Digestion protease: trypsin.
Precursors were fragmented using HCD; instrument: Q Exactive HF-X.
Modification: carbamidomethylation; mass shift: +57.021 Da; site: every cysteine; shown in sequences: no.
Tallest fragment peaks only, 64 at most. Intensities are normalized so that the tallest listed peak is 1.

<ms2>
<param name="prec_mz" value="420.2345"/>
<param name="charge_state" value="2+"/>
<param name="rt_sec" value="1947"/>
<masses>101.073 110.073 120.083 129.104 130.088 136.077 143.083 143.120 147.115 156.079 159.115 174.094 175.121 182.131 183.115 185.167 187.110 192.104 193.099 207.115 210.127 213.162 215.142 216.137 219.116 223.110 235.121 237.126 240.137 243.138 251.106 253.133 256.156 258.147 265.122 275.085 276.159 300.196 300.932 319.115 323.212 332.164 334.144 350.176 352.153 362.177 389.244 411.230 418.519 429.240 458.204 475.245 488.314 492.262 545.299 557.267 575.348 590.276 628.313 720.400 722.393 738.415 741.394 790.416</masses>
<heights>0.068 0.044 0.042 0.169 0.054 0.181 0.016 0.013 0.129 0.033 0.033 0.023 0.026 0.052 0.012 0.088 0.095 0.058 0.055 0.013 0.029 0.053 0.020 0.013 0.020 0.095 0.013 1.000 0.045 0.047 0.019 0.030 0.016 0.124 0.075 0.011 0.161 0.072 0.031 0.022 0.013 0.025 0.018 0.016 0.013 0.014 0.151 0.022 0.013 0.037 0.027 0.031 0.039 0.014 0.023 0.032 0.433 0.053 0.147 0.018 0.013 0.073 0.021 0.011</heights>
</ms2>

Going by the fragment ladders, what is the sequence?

With m/z 420.2345 and charge 2+, the precursor has a neutral mass of 838.454 Da.

The y-ion series, read from the C-terminus, with a start of 19.018 (water plus a proton):
y1 147.115: +128.097 = K
y2 276.159: +129.044 = E
y3 389.244: +113.085 = L/I
y4 488.314: +99.070 = V
y5 575.348: +87.034 = S
y6 738.415: +163.067 = Y
Remainder from the last y ion to MH+: 101.05 = T

b ions read from the N-terminal end; the starting point is a proton (1.007):
b2 265.122: +264.115 = possibly T + Y (order not shown)
b3 352.153: +87.031 = S

Peptide matched to the spectrum: TYSVIEK, computed mass 838.444 Da. These steps cannot tell L from I.

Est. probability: 0.99
Labelled peaks: y1-H2O+ = 129.104; y1-NH3+ = 130.088; imm Y = 136.077; y1+ = 147.115; SV-CO internal = 159.115; VI-CO internal = 185.167; SV internal = 187.110; VI internal = 213.162; IE-CO internal = 215.142; YS-CO internal = 223.110; a2+ = 237.126; IE internal = 243.138; YS internal = 251.106; y2-H2O+ = 258.147; b2+ = 265.122; y2+ = 276.159; SVI internal = 300.196; YSV-H2O internal = 332.164; b3-H2O+ = 334.144; YSV internal = 350.176; b3+ = 352.153; y3+ = 389.244; p-H2O++ = 411.230; SVIE internal = 429.240; y4+ = 488.314; y5+ = 575.348; y6-H2O+ = 720.400; y6+ = 738.415